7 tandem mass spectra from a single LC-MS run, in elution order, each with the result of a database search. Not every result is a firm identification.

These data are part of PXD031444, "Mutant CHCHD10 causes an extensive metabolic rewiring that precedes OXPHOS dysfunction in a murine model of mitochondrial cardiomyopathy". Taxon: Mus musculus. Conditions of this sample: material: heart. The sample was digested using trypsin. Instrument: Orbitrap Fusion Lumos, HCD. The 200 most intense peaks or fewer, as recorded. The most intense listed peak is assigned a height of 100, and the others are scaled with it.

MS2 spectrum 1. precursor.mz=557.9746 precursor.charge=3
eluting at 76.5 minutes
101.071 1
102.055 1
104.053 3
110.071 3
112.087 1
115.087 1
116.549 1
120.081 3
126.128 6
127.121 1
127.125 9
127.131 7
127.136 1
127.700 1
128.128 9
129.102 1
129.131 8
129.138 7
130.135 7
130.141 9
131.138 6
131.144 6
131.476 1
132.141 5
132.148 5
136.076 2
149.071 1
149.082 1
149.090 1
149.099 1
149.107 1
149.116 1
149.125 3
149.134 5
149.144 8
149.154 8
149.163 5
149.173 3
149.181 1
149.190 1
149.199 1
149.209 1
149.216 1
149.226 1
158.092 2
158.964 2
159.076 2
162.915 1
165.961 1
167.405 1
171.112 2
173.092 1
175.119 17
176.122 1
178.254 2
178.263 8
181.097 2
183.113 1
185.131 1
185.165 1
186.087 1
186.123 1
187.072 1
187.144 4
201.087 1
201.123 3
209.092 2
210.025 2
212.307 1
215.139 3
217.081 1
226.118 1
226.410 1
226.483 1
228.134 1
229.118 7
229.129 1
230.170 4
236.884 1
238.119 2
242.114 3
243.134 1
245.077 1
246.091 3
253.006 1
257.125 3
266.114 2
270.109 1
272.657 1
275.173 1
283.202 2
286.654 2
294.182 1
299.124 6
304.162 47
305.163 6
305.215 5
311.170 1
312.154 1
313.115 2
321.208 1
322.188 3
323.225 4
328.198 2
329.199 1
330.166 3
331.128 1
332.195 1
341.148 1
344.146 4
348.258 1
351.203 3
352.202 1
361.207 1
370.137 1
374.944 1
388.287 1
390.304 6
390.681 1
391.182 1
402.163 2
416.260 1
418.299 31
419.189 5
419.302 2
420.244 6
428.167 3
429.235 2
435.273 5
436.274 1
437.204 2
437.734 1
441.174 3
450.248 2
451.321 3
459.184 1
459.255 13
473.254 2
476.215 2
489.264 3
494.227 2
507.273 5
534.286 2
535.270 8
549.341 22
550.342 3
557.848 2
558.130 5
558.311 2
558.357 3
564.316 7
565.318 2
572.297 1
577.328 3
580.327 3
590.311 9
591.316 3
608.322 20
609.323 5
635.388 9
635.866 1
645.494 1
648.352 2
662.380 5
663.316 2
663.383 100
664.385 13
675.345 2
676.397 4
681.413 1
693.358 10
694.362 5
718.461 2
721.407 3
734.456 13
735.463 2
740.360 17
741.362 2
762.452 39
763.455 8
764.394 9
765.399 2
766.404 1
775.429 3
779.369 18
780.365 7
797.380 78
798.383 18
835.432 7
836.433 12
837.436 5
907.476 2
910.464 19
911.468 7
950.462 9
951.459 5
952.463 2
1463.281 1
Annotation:
663.383 → b3+
797.380 → y7+
304.162 → y2+
762.452 → b4+
418.299 → b1+
549.341 → b2+
910.464 → y8+
779.369 → y7-H2O+
798.383 → y7+ 13C
175.119 → y1+
740.360 → y6+
734.456 → a4+
664.385 → b3+ 13C
128.128 → tag reporter
127.125 → tag reporter
130.141 → tag reporter
635.388 → a3+
763.455 → b4+ 13C
129.131 → tag reporter
229.118 → internal-ID
127.131 → tag reporter
129.138 → tag reporter
130.135 → tag reporter
911.468 → y8+ 13C
305.163 → y2+ 13C
126.128 → tag reporter
131.138 → tag reporter
131.144 → tag reporter
390.304 → a1+
132.141 → tag reporter
305.215 → whole tag
132.148 → tag reporter
419.189 → y3+
104.053 → M immonium
550.342 → b2+ 13C
201.123 → internal-ID-CO
246.091 → internal-MN
171.112 → internal-IG
158.092 → y1-NH3+
402.163 → y3-NH3+
419.302 → b1+ 13C
741.362 → y6+ 13C
209.092 → internal-E[Dehydrated]P
266.114 → internal-GE[Dehydrated]P
437.204 → internal-E[Dehydrated]PID
735.463 → a4+ 13C
181.097 → internal-E[Dehydrated]P-CO
127.136 → tag reporter
217.081 → internal-DE-CO
245.077 → internal-DE
112.087 → R-NH3 immonium
390.681 → y7-NH3++
102.055 → E immonium
176.122 → y1+ 13C
127.121 → tag reporter
Peptide matches:
  [TMTpro]-IMNVIGE[Dehydrated]PIDER - 85%
PTMs: a TMTpro tag on the N-terminus and dehydration on E7; Molecular formula: C67[13C]7H123N17[15N]2O22S; Error: +2.0 ppm; Intensity explained: 60%; Protein match: ATP synthase F(1) complex catalytic subunit beta, mitochondrial (Atp5f1b, P56480); Species: Mus musculus; Precursor neutral mass: 1670.902 Da; Residues whose order the peaks leave open: E7-I9

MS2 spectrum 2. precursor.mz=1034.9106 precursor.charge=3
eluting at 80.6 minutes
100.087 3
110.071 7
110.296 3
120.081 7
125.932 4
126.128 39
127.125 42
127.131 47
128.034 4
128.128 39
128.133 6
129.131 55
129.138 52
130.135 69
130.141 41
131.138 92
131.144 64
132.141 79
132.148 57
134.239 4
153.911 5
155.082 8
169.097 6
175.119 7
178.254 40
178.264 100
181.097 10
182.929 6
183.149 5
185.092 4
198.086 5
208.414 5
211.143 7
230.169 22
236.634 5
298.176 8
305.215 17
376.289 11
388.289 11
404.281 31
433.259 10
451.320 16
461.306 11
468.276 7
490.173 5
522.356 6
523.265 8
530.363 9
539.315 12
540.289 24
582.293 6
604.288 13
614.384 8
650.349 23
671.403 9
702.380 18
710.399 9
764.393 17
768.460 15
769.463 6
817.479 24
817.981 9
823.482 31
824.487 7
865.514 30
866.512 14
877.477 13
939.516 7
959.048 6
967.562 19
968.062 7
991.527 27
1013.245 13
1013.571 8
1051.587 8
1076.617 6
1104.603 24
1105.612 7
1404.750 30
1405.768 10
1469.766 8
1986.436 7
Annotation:
131.138 → tag reporter
132.141 → tag reporter
130.135 → tag reporter
131.144 → tag reporter
132.148 → tag reporter
129.131 → tag reporter
129.138 → tag reporter
127.131 → tag reporter
127.125 → tag reporter
130.141 → tag reporter
128.128 → tag reporter
126.128 → tag reporter
404.281 → b1+
823.482 → y8-CH4SO+
1404.750 → y13-CH4SO+
991.527 → b6+
540.289 → y5-CH4SO+
1104.603 → b7+
817.479 → b9++
650.349 → b3+
764.393 → b4+
305.215 → whole tag
604.288 → y5+
1013.245 → p-CH4SO+++
877.477 → b5+
376.289 → a1+
817.981 → b9++ 13C
710.399 → y7-CH4SO+
1013.571 → p-CH4SO+++ 13C
1051.587 → y10-CH4SO+
824.487 → y8-CH4SO+ 13C
1105.612 → b7+ 13C
175.119 → y1+
128.133 → tag reporter
Peptide matches:
  [TMTpro]-VMDNLNLPK[TMTpro]PQQIDIAVPANM[Oxidation]R isolated at M+1 - 85%
  [TMTpro]-VMDNLNLPK[TMTpro]PQQIDIAVP[Oxidation]ANMR isolated at M+1 - 5%
Localization is not certain.
PTMs: a TMTpro tag on the N-terminus, a TMTpro tag on K9 and oxidation on M21; Molecular formula: C123[13C]14H231N33[15N]4O39S2; Intensity explained: 66%; Protein match: Persulfide dioxygenase ETHE1, mitochondrial (Ethe1, Q9DCM0); Species: Mus musculus; Precursor neutral mass: 3101.710 Da (M+1 peak); Residues whose order the peaks leave open: M2-D3, P8-K9, P10-V17, P18-M21

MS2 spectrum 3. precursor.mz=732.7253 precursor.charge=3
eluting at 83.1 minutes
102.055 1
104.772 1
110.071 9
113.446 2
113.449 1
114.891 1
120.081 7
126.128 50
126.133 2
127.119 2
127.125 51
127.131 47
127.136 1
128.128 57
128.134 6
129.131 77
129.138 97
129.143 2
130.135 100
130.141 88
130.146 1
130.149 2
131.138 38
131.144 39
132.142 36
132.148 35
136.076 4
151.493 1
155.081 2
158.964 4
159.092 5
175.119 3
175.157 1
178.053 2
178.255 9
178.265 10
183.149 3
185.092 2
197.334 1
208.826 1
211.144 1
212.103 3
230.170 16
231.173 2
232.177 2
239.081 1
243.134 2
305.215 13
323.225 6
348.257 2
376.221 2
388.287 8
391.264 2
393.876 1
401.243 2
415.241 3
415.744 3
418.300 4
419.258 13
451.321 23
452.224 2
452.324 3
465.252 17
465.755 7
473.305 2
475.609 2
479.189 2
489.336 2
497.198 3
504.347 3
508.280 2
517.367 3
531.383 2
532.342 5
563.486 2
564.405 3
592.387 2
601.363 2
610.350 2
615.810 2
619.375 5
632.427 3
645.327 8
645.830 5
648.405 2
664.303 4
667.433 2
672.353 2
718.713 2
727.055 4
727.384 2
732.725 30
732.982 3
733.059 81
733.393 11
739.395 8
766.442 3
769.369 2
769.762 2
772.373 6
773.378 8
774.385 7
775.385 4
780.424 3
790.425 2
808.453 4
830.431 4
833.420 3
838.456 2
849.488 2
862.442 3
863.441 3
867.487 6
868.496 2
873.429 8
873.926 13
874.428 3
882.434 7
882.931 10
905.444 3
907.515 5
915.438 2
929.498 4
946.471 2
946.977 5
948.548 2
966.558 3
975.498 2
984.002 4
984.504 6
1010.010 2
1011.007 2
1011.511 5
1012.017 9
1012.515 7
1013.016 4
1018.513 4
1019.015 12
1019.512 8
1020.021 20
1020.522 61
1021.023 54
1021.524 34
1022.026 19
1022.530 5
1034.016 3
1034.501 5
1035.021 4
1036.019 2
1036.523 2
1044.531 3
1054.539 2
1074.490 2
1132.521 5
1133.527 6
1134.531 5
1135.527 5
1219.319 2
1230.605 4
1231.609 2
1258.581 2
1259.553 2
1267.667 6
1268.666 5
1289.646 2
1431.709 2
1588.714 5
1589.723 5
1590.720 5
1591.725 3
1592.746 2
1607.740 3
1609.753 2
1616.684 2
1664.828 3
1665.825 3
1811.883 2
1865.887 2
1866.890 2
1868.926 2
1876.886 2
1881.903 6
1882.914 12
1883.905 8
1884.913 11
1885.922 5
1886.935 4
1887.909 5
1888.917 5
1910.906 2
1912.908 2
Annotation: nothing assigned
Peptide matches: unknown
Precursor neutral mass: 2195.154 Da

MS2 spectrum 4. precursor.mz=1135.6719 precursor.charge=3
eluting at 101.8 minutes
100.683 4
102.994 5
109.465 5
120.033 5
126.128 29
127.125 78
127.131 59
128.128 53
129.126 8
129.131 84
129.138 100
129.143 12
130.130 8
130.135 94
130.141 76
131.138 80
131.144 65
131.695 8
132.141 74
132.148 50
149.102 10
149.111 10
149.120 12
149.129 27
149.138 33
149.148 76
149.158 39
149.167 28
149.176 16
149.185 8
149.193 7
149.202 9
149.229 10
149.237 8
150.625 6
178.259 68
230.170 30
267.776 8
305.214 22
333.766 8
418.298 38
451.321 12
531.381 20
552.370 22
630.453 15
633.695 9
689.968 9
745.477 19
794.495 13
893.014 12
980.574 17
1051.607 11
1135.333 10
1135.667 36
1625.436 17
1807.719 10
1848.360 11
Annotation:
129.138 → tag reporter
130.135 → tag reporter
129.131 → tag reporter
131.138 → tag reporter
127.125 → tag reporter
130.141 → tag reporter
132.141 → tag reporter
131.144 → tag reporter
127.131 → tag reporter
128.128 → tag reporter
132.148 → tag reporter
418.298 → b1+
1135.667 → p+++ 13C
126.128 → tag reporter
552.370 → y2+
305.214 → whole tag
531.381 → b2+
745.477 → b4+
980.574 → y5+
630.453 → b3+
794.495 → y4+
451.321 → y1+
129.143 → tag reporter
893.014 → y9++
1051.607 → y6+
1135.333 → p+++
130.130 → tag reporter
129.126 → tag reporter
Peptide matches:
  [TMTpro]-ILVDVEK[TMTpro]VDWDK[TMTpro]AWEITK[TMTpro] isolated at M+1 - 99%
PTMs: a TMTpro tag on the N-terminus, a TMTpro tag on K7, a TMTpro tag on K12 and a TMTpro tag on K18; Molecular formula: C134[13C]28H259N27[15N]8O42; Intensity explained: 69%; Protein match: Glycogen phosphorylase, brain form (Pygb, Q8CI94); Species: Mus musculus; Precursor neutral mass: 3403.994 Da (M+1 peak); Residues whose order the peaks leave open: V5-D9, W10-K12, E15-I16

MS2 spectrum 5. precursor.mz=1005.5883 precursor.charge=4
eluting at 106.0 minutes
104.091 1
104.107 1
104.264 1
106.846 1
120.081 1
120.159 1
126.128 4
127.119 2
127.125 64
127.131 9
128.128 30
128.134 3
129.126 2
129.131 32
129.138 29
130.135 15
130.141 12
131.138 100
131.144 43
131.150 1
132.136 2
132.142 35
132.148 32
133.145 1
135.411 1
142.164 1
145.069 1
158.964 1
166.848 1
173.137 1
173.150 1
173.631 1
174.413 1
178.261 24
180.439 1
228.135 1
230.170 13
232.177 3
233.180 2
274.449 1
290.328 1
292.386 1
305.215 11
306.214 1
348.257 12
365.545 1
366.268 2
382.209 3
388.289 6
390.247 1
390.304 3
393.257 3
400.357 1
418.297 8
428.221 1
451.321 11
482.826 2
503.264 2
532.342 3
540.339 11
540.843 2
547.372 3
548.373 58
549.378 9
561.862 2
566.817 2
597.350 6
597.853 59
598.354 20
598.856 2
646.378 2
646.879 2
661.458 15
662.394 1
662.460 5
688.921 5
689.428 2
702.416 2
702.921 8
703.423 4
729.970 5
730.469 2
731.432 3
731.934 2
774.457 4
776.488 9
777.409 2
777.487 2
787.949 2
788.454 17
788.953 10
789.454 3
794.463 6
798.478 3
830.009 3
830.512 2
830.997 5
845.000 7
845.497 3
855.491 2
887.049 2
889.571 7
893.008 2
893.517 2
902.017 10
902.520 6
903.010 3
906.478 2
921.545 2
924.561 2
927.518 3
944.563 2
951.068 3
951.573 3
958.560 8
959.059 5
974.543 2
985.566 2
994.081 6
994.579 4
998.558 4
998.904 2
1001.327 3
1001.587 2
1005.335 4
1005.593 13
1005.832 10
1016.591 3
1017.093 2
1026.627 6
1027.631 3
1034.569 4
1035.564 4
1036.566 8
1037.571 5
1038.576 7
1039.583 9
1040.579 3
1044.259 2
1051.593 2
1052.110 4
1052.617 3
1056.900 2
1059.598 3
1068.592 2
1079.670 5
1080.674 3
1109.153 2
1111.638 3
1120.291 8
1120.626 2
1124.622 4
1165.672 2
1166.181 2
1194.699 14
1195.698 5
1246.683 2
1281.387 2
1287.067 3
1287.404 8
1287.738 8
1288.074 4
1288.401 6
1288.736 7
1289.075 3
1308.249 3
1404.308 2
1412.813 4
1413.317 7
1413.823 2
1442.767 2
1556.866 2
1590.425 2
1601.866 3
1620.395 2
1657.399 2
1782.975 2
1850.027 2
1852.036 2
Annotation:
131.138 → tag reporter
127.125 → tag reporter
597.853 → b5++
548.373 → y2+
131.144 → tag reporter
132.142 → tag reporter
129.131 → tag reporter
132.148 → tag reporter
128.128 → tag reporter
129.138 → tag reporter
598.354 → b5++ 13C
788.454 → b9++
130.135 → tag reporter
661.458 → y3+
1194.699 → b5+
1005.593 → p++++ 13C
130.141 → tag reporter
540.339 → b4++
451.321 → y1+
305.215 → whole tag
788.953 → b9++ 13C
902.017 → b11++
127.131 → tag reporter
776.488 → y4+
549.378 → y2+ 13C
702.921 → b7++
958.560 → b12++
418.297 → b1+
1413.317 → y20++ 13C
889.571 → y5+
845.000 → b10++
902.520 → b11++ 13C
1026.627 → y6+
994.081 → b13++
1079.670 → b4+
1195.698 → b5+ 13C
729.970 → y7++
959.059 → b12++ 13C
662.460 → y3+ 13C
1052.110 → y13++
126.128 → tag reporter
1412.813 → y20++
994.579 → b13++ 13C
703.423 → b7++ 13C
1005.335 → p++++
830.009 → y9++
731.432 → b8++
845.497 → b10++ 13C
532.342 → b2+
798.478 → internal-K[TMTpro]HLD
128.134 → tag reporter
382.209 → internal-PIGN
1052.617 → y13++ 13C
1016.591 → y12++
1027.631 → y6+ 13C
1059.598 → b14++
1080.674 → b4+ 13C
951.573 → y11++ 13C
789.454 → b9++ 13C2
951.068 → y11++
390.304 → a1+
1413.823 → y20++ 13C2
777.409 → internal-NK[TMTpro]DD
731.934 → b8++ 13C
598.856 → b5++ 13C2
482.826 → b3++
540.843 → b4++ 13C
646.378 → b6++
129.126 → tag reporter
1166.181 → y15++ 13C
127.119 → tag reporter
1165.672 → y15++
730.469 → y7++ 13C
646.879 → b6++ 13C
830.512 → y9++ 13C
1556.866 → b20-NH3++
777.487 → y4+ 13C
1017.093 → y12++ 13C
132.136 → tag reporter
985.566 → b13-NH3++
1404.308 → y20-NH3++
893.008 → b11-H2O++
893.517 → b11-H2O++ 13C
228.135 → internal-NI
133.145 → tag reporter
131.150 → tag reporter
Peptide matches:
  [TMTpro]-LNK[TMTpro]DDPIGNINLAMEIAEK[TMTpro]HLDIPK[TMTpro] isolated at M+1 - 99%
PTMs: a TMTpro tag on the N-terminus, a TMTpro tag on K3, a TMTpro tag on K19 and a TMTpro tag on K25; Molecular formula: C155[13C]28H305N37[15N]8O51S; Intensity explained: 74%; Protein match: Alpha-actinin-2 (Actn2, Q9JI91); Species: Mus musculus; Precursor neutral mass: 4018.324 Da (M+1 peak); Residues whose order the peaks leave open: E15-I16, A17-E18

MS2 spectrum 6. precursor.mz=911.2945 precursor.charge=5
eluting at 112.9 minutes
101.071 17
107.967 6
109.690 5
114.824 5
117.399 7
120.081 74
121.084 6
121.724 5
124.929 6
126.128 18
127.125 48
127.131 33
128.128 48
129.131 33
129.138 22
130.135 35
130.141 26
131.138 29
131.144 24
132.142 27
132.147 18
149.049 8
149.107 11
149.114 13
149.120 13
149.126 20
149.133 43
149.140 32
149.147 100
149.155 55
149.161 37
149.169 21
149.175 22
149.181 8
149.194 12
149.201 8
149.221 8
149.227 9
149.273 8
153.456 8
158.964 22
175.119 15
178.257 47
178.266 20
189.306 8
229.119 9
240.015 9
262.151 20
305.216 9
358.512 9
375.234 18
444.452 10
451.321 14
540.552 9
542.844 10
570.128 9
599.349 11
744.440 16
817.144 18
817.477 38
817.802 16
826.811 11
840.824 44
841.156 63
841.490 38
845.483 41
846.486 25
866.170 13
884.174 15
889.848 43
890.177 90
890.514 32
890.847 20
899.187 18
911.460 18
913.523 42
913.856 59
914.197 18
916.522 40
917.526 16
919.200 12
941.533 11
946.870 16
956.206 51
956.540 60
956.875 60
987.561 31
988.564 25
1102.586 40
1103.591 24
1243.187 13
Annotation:
120.081 → F immonium
128.128 → tag reporter
127.125 → tag reporter
845.483 → y7+
916.522 → y8+
1102.586 → y10+
130.135 → tag reporter
129.131 → tag reporter
127.131 → tag reporter
987.561 → y9+
131.138 → tag reporter
132.142 → tag reporter
130.141 → tag reporter
988.564 → y9+ 13C
846.486 → y7+ 13C
1103.591 → y10+ 13C
131.144 → tag reporter
129.138 → tag reporter
262.151 → y2+
126.128 → tag reporter
132.147 → tag reporter
375.234 → y3+
101.071 → Q immonium
744.440 → y6+
917.526 → y8+ 13C
175.119 → y1+
599.349 → y5-NH3+
305.216 → whole tag
121.084 → F immonium 13C
Peptide matches:
  [TMTpro]-QVAGTM[Oxidation]K[TMTpro]LELAQYREVAAFAQFGSDLDAATQQLLSR isolated at M+1 - 60%
Precursor neutral mass: 4551.436 Da (M+1 peak)

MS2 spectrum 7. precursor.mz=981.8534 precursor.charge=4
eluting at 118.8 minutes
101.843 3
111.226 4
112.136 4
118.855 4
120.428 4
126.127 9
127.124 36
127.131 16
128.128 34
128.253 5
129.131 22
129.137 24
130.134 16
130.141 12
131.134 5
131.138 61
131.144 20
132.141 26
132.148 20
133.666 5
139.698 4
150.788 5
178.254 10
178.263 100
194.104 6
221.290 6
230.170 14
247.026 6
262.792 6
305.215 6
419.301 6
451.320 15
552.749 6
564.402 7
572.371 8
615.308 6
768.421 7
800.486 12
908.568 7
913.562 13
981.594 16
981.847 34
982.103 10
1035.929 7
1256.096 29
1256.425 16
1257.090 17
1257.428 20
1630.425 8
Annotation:
131.138 → tag reporter
127.124 → tag reporter
981.847 → p++++ 13C
128.128 → tag reporter
132.141 → tag reporter
129.137 → tag reporter
129.131 → tag reporter
132.148 → tag reporter
131.144 → tag reporter
981.594 → p++++
127.131 → tag reporter
130.134 → tag reporter
451.320 → y1+
913.562 → b6+
800.486 → b5+
130.141 → tag reporter
982.103 → p++++ 13C2
126.127 → tag reporter
572.371 → b3+
564.402 → y2+
908.568 → y6+
305.215 → whole tag
131.134 → tag reporter
Peptide matches:
  [TMTpro]-PGIVELPTLEELK[TMTpro]VEEVK[TMTpro]VSSAVLK[TMTpro] isolated at M+1 - 90%
PTMs: a TMTpro tag on the N-terminus, a TMTpro tag on K13, a TMTpro tag on K18 and a TMTpro tag on K25; Molecular formula: C155[13C]28H312N32[15N]8O51; Intensity explained: 58%; Protein match: NADH dehydrogenase [ubiquinone] 1 alpha subcomplex subunit 8 (Ndufa8, Q9DCJ5); Species: Mus musculus; Precursor neutral mass: 3923.384 Da (M+1 peak); Residues whose order the peaks leave open: P1-I3, V4-E5, P7-V19, S20-V23